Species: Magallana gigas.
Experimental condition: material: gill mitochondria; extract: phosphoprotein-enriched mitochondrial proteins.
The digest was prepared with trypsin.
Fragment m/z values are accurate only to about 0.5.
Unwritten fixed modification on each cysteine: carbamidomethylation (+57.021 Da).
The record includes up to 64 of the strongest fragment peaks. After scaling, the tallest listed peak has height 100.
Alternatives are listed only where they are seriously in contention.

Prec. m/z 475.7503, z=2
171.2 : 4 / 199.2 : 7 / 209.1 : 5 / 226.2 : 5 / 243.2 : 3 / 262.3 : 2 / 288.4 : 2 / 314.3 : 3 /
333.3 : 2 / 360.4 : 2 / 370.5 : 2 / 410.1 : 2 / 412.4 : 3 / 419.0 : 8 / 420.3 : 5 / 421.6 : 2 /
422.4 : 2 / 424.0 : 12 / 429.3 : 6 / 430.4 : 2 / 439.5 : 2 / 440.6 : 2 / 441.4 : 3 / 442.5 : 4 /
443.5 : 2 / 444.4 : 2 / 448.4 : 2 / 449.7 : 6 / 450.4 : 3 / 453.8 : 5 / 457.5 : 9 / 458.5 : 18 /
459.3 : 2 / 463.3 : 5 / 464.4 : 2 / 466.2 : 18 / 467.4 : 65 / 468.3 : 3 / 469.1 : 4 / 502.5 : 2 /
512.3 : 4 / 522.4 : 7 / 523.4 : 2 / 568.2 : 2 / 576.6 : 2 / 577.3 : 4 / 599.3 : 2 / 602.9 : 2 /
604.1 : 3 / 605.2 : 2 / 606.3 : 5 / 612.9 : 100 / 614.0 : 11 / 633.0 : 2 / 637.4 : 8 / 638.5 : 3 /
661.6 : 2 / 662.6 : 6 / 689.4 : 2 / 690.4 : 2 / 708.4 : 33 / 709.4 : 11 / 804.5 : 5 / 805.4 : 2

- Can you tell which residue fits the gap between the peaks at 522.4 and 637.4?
  Between the peaks lies a gap of 115.0, matching aspartate (D), for which the residue mass is 115.0.

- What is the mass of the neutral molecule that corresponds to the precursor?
  Evaluating 2 × (m/z − 1.00728) gives 949.486 Da.

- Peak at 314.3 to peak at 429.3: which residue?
  Gap of 115.0 observed, consistent with residue mass 115.0 for aspartate (D).

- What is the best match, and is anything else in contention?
  NKADFLDK (99%)

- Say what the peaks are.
  708.4 y6
709.4 y6 isotope
637.4 y5
522.4 y4
429.3 b4
226.2 b2-NH3
804.5 b7
638.5 y5 isotope
243.2 b2
314.3 b3
523.4 y4 isotope
689.4 b6
262.3 y2
430.4 b4 isotope
805.4 b7 isotope

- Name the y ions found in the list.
  y2, y4, y5 and y6.

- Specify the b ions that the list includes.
  b2, b3, b4, b6 and b7.

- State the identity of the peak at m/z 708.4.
  m/z 708.4 is assigned as y6, that is, the last 6 residues (ADFLDK), charge 1+.

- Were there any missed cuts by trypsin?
  The sequence shows 1: after K2.